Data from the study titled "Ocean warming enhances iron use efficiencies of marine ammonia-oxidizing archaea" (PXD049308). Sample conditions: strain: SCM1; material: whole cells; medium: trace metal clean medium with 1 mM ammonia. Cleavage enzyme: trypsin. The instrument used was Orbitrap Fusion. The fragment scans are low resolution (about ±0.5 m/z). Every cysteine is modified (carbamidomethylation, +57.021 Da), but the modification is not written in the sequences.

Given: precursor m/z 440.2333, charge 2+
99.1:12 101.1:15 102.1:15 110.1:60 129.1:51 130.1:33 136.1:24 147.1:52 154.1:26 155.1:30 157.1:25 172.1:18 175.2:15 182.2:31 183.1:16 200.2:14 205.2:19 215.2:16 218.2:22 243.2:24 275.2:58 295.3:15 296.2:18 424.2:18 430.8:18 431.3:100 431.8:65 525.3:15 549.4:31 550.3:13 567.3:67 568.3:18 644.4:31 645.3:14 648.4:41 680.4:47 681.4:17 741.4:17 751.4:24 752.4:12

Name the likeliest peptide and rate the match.
QALEYGAK
Confidence: 0.99

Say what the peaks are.
101.1: a1
129.1: y1-18
136.1: imm Y
147.1: y1
172.1: a2
182.2: b2-18
200.2: b2
218.2: y2
275.2: y3
295.3: b3-18
296.2: b3-17
424.2: b4-18
431.3: parent-18^2
567.3: y5
568.3: y5 13C
680.4: y6
681.4: y6 13C
751.4: y7
752.4: y7 13C

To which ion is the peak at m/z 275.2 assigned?
Peak m/z 275.2 -> y3: the last 3 residues (GAK), charge 1+.